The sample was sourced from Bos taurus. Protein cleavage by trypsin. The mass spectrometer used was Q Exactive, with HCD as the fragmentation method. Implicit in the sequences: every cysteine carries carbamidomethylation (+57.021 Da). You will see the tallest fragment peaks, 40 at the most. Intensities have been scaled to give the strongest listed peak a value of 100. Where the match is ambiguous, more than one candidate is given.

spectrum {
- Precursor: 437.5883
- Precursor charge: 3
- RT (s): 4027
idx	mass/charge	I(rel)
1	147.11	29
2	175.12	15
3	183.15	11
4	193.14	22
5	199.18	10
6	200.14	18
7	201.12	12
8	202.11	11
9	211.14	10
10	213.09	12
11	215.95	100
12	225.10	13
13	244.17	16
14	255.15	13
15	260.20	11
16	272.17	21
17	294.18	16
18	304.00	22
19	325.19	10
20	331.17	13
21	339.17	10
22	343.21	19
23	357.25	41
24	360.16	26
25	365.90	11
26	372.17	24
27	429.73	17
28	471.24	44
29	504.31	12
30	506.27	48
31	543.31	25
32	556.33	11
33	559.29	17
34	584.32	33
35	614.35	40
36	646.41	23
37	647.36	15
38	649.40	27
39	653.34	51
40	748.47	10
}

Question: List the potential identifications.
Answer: SHFVLIAGEPLK - 0.99

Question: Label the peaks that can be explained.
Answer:
147.11: y_1
225.10: b_2
260.20: y_2
357.25: y_3
372.17: b_3
471.24: b_4
543.31: y_5
556.33: a_5
584.32: b_5
614.35: y_6
Looks chimeric with: KAPDFVFYAPR [z=3] - y_1 175.12, b_2 200.14, y_2 272.17, y_3 343.21, y_4 506.27, b_5 559.29, y_5 653.34